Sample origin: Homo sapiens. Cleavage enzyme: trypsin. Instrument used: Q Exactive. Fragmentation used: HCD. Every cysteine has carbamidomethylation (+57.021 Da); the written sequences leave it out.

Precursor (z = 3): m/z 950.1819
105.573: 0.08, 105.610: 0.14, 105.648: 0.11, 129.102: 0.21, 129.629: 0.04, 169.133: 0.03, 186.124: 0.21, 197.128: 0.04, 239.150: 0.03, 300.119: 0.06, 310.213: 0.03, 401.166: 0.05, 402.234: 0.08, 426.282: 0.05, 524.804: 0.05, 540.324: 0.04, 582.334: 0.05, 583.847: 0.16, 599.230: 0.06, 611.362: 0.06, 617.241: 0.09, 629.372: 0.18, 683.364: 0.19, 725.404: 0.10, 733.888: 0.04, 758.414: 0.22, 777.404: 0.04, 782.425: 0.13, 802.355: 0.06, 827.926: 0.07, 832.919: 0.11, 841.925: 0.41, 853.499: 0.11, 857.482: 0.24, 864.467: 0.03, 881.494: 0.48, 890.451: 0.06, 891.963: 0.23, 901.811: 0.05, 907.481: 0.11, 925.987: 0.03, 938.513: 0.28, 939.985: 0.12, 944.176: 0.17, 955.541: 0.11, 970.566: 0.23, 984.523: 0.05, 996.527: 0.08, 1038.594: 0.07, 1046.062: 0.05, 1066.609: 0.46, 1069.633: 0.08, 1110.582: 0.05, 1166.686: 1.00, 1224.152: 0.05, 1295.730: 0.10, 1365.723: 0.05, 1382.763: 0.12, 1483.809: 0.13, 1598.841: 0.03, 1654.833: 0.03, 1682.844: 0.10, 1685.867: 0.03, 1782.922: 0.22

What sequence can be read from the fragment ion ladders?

The precursor appears at m/z 950.1819 with charge 3+; its neutral mass is 2847.524 Da.

In the y series, reading runs from the C-terminus and begins at water plus a proton (19.018):
y? 402.234: +383.216 = a gap (residues unknown)
y? 629.372: +227.138 = tentatively A + R, or L/I + N, or Q + V, order unknown
y? 758.414: +129.042 = E
y? 857.482: +99.068 = V
y? 970.566: +113.084 = L/I
y? 1069.633: +99.067 = V
y? 1166.686: +97.053 = P
y? 1295.730: +129.044 = E
y? 1382.763: +87.033 = S
y? 1483.809: +101.046 = T
y? 1598.841: +115.032 = D
y? 1685.867: +87.026 = S
y? 1782.922: +97.055 = P
Beyond the last y ion, up to the whole peptide (MH+): 1065.61 = a gap (residues unknown)

The b series goes from the N-terminus, and its starting value is a proton (1.007):
b? 426.282: +425.275 = a gap (residues unknown)
b? 540.324: +114.042 = N
b? 611.362: +71.038 = A
b? 725.404: +114.042 = N
b? 782.425: +57.021 = G
b? 881.494: +99.069 = V
b? 938.513: +57.019 = G
b? 1066.609: +128.096 = K
b? 1365.723: +299.114 = a gap (residues unknown)
b? 1682.844: +317.121 = tentatively M + W, order unknown

Reading, N- to C-terminus: {425.275}NANGVGKPSDTSEPVLVE{227.138}{383.216} (unresolved stretches are given as masses). Mass does not tell L from I, so L stands for either.

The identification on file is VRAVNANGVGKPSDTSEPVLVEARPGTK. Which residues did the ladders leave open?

VRAV weighs 425.275, for the gap of 425.275.
AR weighs 227.138, for the gap of 227.138.
PGTK weighs 383.217, for the gap of 383.216.
Its calculated mass is 2847.520 Da, and the precursor gives 2847.524.

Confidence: 0.99
Fragment annotation: 402.234 -> y4, 629.372 -> y6, 758.414 -> y7, 857.482 -> y8, 970.566 -> y9, 1069.633 -> y10, 1166.686 -> y11, 583.847 -> y11++, 1295.730 -> y12, 1382.763 -> y13, 1483.809 -> y14, 1598.841 -> y15, 1685.867 -> y16, 1782.922 -> y17, 891.963 -> y17++, 984.523 -> y19++, 426.282 -> b4, 540.324 -> b5, 611.362 -> b6, 725.404 -> b7, 782.425 -> b8, 881.494 -> b9, 938.513 -> b10, 1066.609 -> b11, 582.334 -> b12++, 1365.723 -> b14, 683.364 -> b14++, 733.888 -> b15++, 777.404 -> b16++, 1682.844 -> b17, 841.925 -> b17++, 890.451 -> b18++, 939.985 -> b19++, 996.527 -> b20++, 1046.062 -> b21++, 1110.582 -> b22++, 1224.152 -> b24++, 129.102 -> y1-H2O, 239.150 -> b2-NH3, 864.467 -> b9-NH3, 524.804 -> b11-H2O++, 832.919 -> b17-H2O++, 853.499 -> a9, 944.176 -> p-H2O+++, 169.133 -> internal PV-CO, 186.124 -> internal GK, 197.128 -> internal PV, 300.119 -> internal PSD, 310.213 -> internal PVL, 401.166 -> internal PSDT, 617.241 -> internal PSDTSE